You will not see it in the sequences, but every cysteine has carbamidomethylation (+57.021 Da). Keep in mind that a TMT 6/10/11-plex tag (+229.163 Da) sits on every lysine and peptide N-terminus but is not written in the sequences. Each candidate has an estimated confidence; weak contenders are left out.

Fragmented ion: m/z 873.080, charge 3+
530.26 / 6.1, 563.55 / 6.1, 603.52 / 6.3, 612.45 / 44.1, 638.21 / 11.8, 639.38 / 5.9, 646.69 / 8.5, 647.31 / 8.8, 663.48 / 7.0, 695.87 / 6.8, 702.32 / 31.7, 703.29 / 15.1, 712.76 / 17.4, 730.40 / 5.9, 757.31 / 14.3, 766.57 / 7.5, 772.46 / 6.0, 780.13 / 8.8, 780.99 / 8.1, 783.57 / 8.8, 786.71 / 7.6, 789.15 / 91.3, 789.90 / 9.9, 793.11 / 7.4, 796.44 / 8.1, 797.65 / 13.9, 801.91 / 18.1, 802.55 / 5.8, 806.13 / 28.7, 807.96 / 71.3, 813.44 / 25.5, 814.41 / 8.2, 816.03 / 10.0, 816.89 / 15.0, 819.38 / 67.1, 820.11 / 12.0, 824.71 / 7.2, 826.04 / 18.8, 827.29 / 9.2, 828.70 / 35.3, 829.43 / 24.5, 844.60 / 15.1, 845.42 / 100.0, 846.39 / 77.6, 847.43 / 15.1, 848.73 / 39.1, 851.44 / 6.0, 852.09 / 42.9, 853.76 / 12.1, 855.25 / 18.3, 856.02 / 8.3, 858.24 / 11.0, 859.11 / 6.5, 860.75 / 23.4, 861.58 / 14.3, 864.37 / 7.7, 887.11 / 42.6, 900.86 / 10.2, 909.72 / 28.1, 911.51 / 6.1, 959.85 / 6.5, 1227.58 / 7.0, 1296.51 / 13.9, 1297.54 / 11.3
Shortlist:
* NSVLSDPGLDS(ph)PRTS(ph)PVIM(ox)AR: 0.80
* NSVLSDPGLDS(ph)PRT(ph)SPVIM(ox)AR: 0.10
* NSVLSDPGLDSPRT(ph)S(ph)PVIM(ox)AR: 0.05
Localization is not certain.
Assigned peaks (best match): 530.26: b(3) | 563.55: y(10)-H3PO4^2+ | 612.45: y(10)^2+ | 695.87: y(11)^2+ | 702.32: y(6) | 703.29: y(6) isotope | 730.40: b(5) | 824.71: b(13)^2+ | 826.04: b(14)-H3PO4^2+ | 845.42: b(6) | 851.44: y(7)-H2O | 887.11: y(15)^2+ | 909.72: b(15)-H3PO4^2+ | 1227.58: b(10)

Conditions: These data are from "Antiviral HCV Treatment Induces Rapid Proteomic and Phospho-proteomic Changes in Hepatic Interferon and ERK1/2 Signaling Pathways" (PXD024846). The sample originates from Homo sapiens. The sample: material: liver biopsy; clinical group: chronic hepatitis C virus infection; treatment: before and after direct-acting antiviral therapy mixed in TMT plex. Analysis was carried out on Orbitrap Fusion. Fragment tolerance: 0.5 m/z.